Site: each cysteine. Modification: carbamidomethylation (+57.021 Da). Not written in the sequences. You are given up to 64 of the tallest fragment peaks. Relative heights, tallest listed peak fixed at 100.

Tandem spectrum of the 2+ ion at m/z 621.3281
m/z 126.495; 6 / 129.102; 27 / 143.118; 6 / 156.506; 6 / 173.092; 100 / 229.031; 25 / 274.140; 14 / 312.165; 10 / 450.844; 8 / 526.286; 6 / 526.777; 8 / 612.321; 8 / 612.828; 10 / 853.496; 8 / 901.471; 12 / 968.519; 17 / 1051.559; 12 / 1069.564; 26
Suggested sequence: KGGNPTKGLDTPG [high, 90%]
Chemical formula: C52H88N16O19
Monoisotopic mass: 1240.6412 Da
Error: +0.4 ppm
Bond coverage: 3 of 12
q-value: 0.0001
Annotated peaks: 173.092 -> y2 | 274.140 -> y3 | 526.286 -> b11-H2O^2 | 526.777 -> b11-NH3^2 | 612.321 -> precursor-H2O^2 | 612.828 -> precursor-H2O^2+i | 853.496 -> b9 | 968.519 -> b10 | 1051.559 -> b11-H2O | 1069.564 -> b11

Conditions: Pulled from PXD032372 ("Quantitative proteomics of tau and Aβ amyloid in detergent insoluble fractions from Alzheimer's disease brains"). In terms of species, the sample is from Homo sapiens. Sample conditions: material: frontal cortex; clinical group: Alzheimer's disease. The digesting enzyme was Lys-N. Instrument = Orbitrap Eclipse; fragmentation = HCD.